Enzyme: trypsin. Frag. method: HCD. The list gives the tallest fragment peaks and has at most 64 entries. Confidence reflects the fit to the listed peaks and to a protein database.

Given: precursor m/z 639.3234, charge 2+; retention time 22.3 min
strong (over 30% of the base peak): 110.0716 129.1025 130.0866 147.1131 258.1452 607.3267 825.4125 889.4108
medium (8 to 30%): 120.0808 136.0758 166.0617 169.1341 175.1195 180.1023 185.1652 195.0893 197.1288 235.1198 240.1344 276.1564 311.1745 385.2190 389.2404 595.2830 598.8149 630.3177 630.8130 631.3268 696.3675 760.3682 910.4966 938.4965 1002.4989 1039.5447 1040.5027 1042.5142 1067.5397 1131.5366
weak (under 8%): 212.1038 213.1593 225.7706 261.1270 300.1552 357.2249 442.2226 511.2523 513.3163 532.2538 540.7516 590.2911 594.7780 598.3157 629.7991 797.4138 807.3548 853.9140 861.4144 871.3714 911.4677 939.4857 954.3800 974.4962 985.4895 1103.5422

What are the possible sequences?
RIDM(+15.99)VEELEK
Confidence in the match: 99%

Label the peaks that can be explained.
y1 147.1131
y2 276.1564
y3 389.2404
b3 385.2190
b4 532.2538
b5 631.3268
b6 760.3682
b7 889.4108
b8 1002.4989
b9 1131.5366
y1-H2O 129.1025
y1-NH3 130.0866
y2-H2O 258.1452
b6-CH4SO 696.3675
b7-CH4SO 825.4125
b8-CH4SO 938.4965
b9-CH4SO 1067.5397
a3 357.2249
a7 861.4144
a8 974.4962
a9 1103.5422
precursor-CH4SO++ 607.3267
precursor-H2O++ 630.3177
precursor-NH3++ 630.8130